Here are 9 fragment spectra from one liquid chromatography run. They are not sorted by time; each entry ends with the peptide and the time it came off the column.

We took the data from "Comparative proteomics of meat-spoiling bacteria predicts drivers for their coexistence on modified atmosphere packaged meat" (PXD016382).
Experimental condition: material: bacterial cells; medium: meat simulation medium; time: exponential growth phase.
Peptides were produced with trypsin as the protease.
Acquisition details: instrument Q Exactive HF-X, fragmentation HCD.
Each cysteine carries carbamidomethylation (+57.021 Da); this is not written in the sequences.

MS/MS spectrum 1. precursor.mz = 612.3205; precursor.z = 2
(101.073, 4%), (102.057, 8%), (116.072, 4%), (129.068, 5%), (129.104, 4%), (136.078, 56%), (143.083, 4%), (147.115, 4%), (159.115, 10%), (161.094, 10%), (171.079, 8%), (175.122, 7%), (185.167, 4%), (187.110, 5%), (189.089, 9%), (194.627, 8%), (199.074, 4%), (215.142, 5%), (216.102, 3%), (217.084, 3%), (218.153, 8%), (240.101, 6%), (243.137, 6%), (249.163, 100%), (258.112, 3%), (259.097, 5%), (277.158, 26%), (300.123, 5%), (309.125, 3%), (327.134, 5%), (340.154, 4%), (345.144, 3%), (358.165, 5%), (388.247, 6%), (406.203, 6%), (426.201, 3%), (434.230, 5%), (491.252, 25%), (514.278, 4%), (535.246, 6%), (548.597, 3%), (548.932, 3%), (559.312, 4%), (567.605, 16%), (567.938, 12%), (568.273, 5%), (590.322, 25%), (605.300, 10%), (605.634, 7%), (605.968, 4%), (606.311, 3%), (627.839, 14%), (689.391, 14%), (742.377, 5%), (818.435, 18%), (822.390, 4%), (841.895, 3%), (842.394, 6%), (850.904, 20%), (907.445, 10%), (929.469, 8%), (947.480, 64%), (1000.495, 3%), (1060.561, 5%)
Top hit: YIEEVVGSEAK (confidence 0.99)
Annotation:
  102.06 imm(E)
  129.10 y1-H2O
  136.08 imm(Y)
  147.12 y1
  189.09 internal-SE-CO
  199.07 internal-SE-H2O
  215.14 internal-IE-CO
  217.08 internal-SE
  218.15 y2
  243.14 internal-IE
  249.16 a2
  259.10 internal-EE
  277.16 b2
  340.15 internal-EEV-H2O
  345.14 internal-GSEA
  358.17 internal-EEV
  406.20 b3
  434.23 y4
  491.25 y5
  535.25 b4
  590.32 y6
  689.39 y7
  818.44 y8
  929.47 y9-H2O
  947.48 y9
  1060.56 y10
RT (min): 37.6

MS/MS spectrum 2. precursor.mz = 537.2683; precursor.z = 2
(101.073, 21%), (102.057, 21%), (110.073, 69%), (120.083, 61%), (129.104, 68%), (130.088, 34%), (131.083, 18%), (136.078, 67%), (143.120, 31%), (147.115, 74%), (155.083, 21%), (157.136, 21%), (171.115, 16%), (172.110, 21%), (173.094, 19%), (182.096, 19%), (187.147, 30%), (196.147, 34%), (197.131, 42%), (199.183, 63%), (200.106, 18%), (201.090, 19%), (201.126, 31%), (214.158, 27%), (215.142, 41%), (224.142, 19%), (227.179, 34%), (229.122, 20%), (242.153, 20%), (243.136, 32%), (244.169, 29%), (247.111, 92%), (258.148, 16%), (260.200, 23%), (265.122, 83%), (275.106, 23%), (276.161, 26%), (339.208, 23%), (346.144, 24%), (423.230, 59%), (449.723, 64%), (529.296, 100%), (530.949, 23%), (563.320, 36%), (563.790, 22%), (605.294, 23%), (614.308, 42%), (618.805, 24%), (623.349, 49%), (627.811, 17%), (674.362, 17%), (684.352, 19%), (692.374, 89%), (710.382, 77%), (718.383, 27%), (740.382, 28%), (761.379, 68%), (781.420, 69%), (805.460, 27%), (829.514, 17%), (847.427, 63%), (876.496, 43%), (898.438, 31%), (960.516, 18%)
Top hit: EYASSIFEK (confidence 0.99)
Annotation:
  102.06 a1
  120.08 imm(F)
  129.10 y1-H2O
  130.09 y1-NH3
  136.08 imm(Y)
  147.12 y1
  258.15 y2-H2O
  265.12 a2
  275.11 b2-H2O
  276.16 y2
  346.14 b3-H2O
  423.23 y3
  623.35 y5
  692.37 y6-H2O
  710.38 y6
  781.42 y7
RT (min): 42.1

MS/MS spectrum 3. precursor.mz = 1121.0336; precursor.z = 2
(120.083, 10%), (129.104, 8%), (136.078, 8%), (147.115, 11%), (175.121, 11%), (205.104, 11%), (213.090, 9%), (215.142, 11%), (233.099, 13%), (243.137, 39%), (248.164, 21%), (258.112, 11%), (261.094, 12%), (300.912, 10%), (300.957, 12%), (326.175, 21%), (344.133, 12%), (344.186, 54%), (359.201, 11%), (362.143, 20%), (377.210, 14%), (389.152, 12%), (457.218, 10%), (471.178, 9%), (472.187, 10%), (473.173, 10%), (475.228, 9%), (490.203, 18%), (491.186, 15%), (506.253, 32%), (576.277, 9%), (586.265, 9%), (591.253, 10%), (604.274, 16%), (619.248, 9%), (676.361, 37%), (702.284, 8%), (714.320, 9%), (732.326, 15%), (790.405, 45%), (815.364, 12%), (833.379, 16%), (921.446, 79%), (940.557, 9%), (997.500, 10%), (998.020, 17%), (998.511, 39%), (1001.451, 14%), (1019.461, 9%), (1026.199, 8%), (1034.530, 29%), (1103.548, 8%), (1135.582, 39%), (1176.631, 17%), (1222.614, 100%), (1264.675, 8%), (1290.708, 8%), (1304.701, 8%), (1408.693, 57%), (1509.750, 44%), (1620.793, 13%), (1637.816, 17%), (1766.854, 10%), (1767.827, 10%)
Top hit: IETMEQTWSTIMNGLEETK (confidence 0.90)
Annotation:
  129.10 y1-H2O
  147.12 y1
  205.10 internal-TM-CO
  215.14 a2
  233.10 internal-TM
  243.14 b2
  248.16 y2
  258.11 internal-EQ
  261.09 internal-ME
  326.18 b3-H2O
  344.13 internal-ETM-H2O
  344.19 b3
  359.20 y3-H2O
  362.14 internal-ETM
  377.21 y3
  389.15 internal-MEQ
  457.22 b4-H2O
  475.23 b4
  490.20 internal-TMEQ
  491.19 internal-ETME
  506.25 y4
  576.28 a5
  586.27 b5-H2O
  604.27 b5
  676.36 y6
  714.32 b6-H2O
  732.33 b6
  790.41 y7
  815.36 b7-H2O
  833.38 b7
  921.45 y8
  1001.45 b8-H2O
  1019.46 b8
  1034.53 y9
  1135.58 y10
  1222.61 y11
  1408.69 y12
  1509.75 y13
  1620.79 y14-NH3
  1637.82 y14
  1766.85 y15
RT (min): 65.9

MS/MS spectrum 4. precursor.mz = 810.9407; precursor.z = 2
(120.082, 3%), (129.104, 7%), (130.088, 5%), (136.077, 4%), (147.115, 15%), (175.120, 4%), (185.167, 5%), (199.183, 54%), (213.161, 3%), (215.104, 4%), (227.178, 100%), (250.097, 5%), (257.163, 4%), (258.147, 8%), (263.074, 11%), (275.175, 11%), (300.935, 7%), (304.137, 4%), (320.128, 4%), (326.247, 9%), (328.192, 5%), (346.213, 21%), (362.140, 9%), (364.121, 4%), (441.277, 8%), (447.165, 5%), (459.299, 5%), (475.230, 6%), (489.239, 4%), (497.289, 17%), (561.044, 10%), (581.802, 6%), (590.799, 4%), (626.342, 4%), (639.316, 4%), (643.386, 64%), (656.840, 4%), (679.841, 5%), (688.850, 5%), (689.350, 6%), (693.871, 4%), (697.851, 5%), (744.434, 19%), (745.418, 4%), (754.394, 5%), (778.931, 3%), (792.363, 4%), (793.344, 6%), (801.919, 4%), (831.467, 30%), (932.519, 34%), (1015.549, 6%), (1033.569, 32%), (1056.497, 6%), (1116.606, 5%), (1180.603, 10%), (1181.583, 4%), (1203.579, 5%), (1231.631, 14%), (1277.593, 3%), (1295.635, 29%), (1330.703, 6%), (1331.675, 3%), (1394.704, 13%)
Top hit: ILVDM(ox)TTSTPSLAQK (confidence 0.99)
Annotation:
  129.10 y1-H2O
  130.09 y1-NH3
  147.12 y1
  185.17 internal-LV-CO
  199.18 a2
  213.16 internal-LV
  215.10 internal-VD
  227.18 b2
  257.16 y2-H2O
  258.15 y2-NH3
  263.07 internal-DM(ox)
  275.18 y2
  326.25 b3
  328.19 internal-LVD
  346.21 y3
  362.14 internal-VDM(ox)
  364.12 internal-DM(ox)T
  441.28 b4
  459.30 y4
  475.23 internal-LVDM(ox)
  581.80 y11-H2O 2+
  590.80 y11 2+
  639.32 y12-H2O 2+
  643.39 y6
  688.85 y13-H2O 2+
  689.35 y13-H2O 2+ isotope
  697.85 y13 2+
  744.43 y7
  754.39 y14 2+
  831.47 y8
  932.52 y9
  1015.55 y10-H2O
  1033.57 y10
  1116.61 y11-CH4SO
  1180.60 y11
  1231.63 y12-CH4SO
  1295.64 y12
  1330.70 y13-CH4SO
  1394.70 y13
RT (min): 42.1

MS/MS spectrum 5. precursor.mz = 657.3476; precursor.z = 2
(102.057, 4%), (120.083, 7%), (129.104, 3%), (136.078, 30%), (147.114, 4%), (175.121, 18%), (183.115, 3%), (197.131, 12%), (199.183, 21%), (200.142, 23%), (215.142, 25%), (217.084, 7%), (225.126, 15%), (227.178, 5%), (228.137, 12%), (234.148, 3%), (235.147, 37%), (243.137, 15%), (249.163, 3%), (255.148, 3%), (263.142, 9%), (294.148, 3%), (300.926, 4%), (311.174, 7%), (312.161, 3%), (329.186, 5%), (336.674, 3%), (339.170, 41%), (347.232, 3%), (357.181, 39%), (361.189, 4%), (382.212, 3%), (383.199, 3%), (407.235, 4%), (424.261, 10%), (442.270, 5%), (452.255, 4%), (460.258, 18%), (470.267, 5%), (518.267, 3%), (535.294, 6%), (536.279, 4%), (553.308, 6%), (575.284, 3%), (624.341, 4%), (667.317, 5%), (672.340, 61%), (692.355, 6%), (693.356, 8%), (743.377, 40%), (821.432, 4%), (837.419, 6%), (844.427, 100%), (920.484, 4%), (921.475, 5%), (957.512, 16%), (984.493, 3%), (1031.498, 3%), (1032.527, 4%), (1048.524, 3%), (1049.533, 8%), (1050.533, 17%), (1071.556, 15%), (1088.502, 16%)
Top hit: ELNITAPDVADR (confidence 0.99)
Annotation:
  102.06 a1
  175.12 y1
  200.14 internal-LN-CO
  215.14 a2
  225.13 b2-H2O
  228.14 internal-LN
  243.14 b2
  312.16 internal-PDV
  329.19 a3
  336.67 y6 2+
  339.17 b3-H2O
  357.18 b3
  361.19 y3
  383.20 internal-APDV
  442.27 a4
  452.26 b4-H2O
  460.26 y4
  470.27 b4
  536.28 y10 2+
  553.31 b5-H2O
  575.28 y5
  624.34 b6-H2O
  672.34 y6
  743.38 y7
  844.43 y8
  957.51 y9
  1071.56 y10
RT (min): 44.5

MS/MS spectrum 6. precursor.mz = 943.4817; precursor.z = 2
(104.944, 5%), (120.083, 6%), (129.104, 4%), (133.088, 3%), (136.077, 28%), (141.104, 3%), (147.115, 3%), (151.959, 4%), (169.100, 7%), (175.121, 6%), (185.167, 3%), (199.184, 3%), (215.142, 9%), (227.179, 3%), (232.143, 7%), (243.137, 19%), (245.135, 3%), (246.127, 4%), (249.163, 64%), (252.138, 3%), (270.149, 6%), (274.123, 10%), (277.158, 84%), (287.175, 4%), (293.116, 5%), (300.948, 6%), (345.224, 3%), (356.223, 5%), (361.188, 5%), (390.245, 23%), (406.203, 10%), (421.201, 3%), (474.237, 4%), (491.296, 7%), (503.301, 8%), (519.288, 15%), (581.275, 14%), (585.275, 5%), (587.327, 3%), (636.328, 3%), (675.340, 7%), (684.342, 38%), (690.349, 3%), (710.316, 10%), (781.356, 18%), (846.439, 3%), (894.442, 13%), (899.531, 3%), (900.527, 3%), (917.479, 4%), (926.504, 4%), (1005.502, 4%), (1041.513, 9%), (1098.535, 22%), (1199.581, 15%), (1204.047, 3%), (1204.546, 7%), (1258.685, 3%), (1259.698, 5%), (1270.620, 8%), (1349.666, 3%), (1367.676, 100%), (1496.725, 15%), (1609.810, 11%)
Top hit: YIIEPATGFLAEGYEGR (confidence 0.99)
Annotation:
  120.08 imm(F)
  136.08 imm(Y)
  141.10 internal-PA-CO
  169.10 internal-PA
  175.12 y1
  199.18 internal-II-CO
  215.14 internal-IE-CO
  227.18 internal-II
  232.14 y2
  243.14 internal-IE
  249.16 a2
  252.14 internal-PAT-H2O
  270.15 internal-PAT
  277.16 b2
  293.12 internal-YE
  356.22 internal-IIE
  361.19 y3
  390.25 b3
  474.24 internal-PATGF
  491.30 a4
  519.29 b4
  581.28 y5
  587.33 internal-PATGFL
  675.34 y13-H2O 2+
  684.34 y13 2+
  710.32 y6
  781.36 y7
  894.44 y8
  1041.51 y9
  1098.54 y10
  1199.58 y11
  1270.62 y12
  1349.67 y13-H2O
  1367.68 y13
  1496.73 y14
  1609.81 y15
RT (min): 56.2

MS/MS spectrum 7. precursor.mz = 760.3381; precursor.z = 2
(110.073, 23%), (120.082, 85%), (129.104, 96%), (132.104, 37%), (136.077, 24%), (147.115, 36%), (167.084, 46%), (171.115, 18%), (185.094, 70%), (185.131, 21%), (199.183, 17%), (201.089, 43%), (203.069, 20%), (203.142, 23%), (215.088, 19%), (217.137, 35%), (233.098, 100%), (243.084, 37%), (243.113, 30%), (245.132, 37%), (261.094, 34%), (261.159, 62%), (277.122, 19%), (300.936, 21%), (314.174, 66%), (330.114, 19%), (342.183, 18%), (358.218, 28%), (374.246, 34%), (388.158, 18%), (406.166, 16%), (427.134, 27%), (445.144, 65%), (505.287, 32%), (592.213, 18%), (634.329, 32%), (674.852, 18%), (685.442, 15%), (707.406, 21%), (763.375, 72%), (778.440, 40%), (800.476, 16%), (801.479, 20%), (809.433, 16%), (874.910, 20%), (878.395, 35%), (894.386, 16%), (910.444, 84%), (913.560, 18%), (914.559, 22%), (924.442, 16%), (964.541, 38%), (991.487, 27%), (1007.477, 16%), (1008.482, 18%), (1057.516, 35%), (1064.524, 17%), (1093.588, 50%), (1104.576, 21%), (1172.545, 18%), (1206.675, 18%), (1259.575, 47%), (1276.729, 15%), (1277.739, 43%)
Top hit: EMSDFFEEMLNK (confidence 0.99)
Annotation:
  120.08 imm(F)
  129.10 y1-H2O
  147.12 y1
  233.10 a2
  243.08 b2-H2O
  261.09 b2
  261.16 y2
  330.11 b3-H2O
  374.25 y3
  388.16 internal-FEE-H2O
  406.17 internal-FEE
  445.14 b4-H2O
  505.29 y4
  592.21 b5-H2O
  634.33 y5
  763.38 y6
  910.44 y7
  1057.52 y8
  1172.55 y9
  1259.58 y10
RT (min): 61.1

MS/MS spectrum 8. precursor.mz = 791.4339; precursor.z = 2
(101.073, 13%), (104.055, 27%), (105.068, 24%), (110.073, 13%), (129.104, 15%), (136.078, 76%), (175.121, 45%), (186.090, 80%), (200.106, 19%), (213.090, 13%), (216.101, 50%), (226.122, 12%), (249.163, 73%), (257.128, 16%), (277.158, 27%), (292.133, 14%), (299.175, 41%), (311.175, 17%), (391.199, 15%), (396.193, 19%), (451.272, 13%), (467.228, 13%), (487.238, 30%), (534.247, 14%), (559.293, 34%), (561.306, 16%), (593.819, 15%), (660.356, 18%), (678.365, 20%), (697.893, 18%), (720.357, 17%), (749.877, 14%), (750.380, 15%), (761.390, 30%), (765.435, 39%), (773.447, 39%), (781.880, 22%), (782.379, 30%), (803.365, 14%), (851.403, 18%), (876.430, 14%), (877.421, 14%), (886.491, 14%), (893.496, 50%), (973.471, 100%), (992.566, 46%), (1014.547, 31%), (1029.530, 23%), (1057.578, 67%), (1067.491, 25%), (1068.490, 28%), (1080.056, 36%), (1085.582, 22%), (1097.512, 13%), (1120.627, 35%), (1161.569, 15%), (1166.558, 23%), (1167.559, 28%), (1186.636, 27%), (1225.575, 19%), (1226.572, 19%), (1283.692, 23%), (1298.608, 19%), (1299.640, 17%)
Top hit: GQLYQVQGSGIYLR (confidence 0.99)
Annotation:
  101.07 imm(Q)
  136.08 imm(Y)
  175.12 y1
  186.09 b2
  299.18 b3
  451.27 y3
  765.44 y7
  893.50 y8
  992.57 y9
  1120.63 y10
  1283.69 y11
Probable co-eluting peptide: QAGVGAM(ox)VMSEISER/2 at m/z 790.89, with b2 200.11, b3 257.13, y3 391.20, y6 720.36, y7 851.40, y9 1097.51, y11 1225.58
RT (min): 48.2

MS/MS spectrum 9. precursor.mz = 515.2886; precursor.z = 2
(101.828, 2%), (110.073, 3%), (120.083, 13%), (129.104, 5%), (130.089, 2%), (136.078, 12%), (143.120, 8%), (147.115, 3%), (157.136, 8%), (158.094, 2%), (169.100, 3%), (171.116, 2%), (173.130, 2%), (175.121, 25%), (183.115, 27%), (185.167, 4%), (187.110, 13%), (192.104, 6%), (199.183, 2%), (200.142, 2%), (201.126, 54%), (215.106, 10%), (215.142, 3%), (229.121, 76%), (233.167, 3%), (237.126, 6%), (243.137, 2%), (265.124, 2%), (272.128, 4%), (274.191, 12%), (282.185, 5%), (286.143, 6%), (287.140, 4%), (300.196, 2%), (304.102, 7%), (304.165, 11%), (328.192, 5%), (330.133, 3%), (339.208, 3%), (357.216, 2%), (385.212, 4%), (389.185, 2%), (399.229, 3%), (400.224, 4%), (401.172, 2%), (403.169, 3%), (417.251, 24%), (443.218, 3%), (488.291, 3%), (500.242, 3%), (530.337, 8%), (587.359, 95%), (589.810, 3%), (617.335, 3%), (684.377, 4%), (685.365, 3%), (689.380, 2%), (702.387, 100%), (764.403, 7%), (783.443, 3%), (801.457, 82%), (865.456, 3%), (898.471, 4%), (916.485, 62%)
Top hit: LDVDGLIER (confidence 0.99)
Annotation:
  143.12 internal-GL-CO
  158.09 y1-NH3
  171.12 internal-GL
  175.12 y1
  187.11 internal-DV-CO
  201.13 a2
  215.11 internal-DV
  215.14 internal-IE-CO
  229.12 b2
  243.14 internal-IE
  272.13 internal-VDG
  286.14 internal-DGL
  287.14 y2-NH3
  300.20 a3
  304.17 y2
  328.19 b3
  330.13 internal-DVD
  385.21 internal-VDGL
  399.23 internal-DGLI
  400.22 y3-NH3
  417.25 y3
  443.22 b4
  500.24 b5
  530.34 y4
  587.36 y5
  684.38 y6-H2O
  685.37 y6-NH3
  702.39 y6
  783.44 y7-H2O
  801.46 y7
  898.47 y8-H2O
  916.49 y8
RT (min): 49.4